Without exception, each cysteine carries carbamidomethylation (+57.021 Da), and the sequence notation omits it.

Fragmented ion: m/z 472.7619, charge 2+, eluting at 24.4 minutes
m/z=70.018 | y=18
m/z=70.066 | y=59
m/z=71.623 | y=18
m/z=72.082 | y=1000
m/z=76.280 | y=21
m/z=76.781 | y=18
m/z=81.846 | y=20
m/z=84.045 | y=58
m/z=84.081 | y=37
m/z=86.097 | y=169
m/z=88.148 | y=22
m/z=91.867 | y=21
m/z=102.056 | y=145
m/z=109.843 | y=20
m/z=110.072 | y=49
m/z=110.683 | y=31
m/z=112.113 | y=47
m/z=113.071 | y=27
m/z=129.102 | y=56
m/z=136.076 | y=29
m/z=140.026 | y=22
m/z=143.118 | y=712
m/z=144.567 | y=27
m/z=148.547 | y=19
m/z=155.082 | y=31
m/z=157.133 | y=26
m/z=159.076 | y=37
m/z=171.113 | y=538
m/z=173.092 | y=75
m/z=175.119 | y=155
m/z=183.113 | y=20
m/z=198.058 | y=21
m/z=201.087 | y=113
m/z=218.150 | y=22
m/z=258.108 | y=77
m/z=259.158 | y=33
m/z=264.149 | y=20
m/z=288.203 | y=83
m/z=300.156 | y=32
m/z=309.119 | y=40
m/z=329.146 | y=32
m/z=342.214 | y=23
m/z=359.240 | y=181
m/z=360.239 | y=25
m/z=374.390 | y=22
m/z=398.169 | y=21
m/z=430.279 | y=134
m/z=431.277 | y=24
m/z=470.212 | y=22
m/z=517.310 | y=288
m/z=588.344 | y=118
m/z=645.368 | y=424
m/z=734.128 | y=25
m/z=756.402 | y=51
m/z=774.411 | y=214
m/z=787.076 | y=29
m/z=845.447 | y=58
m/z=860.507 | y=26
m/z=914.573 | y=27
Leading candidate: VAEGASAALR
Match probability: 99%
Chemical formula: C39H69N13O14 | Calculated mass: 943.5087 Da | Error: +0.6 ppm | Explained intensity: 83% | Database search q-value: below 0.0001 | Residues whose order the peaks leave open: none
Labelled peaks:
72.082,immonium V
84.045,immonium E-18
86.097,immonium L/I
102.056,immonium E
143.118,a2
159.076,int. AS
171.113,b2
173.092,int. AE-28
175.119,y1
201.087,int. AE
258.108,int. AEG
259.158,y5^2
288.203,y2
300.156,b3
329.146,int. AEGA
342.214,y3-17
359.240,y3
430.279,y4
517.310,y5
588.344,y6
645.368,y7
756.402,y8-18
774.411,y8
845.447,y9

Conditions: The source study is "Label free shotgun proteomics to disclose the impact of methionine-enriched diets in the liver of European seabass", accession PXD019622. Source species: Dicentrarchus labrax. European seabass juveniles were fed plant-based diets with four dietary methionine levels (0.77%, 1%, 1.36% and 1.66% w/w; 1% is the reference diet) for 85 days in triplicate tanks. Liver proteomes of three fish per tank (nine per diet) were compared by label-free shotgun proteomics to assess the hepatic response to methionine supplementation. Sample conditions: material: liver; time: 85 days of feeding. Digested with trypsin. Instrument | Q Exactive.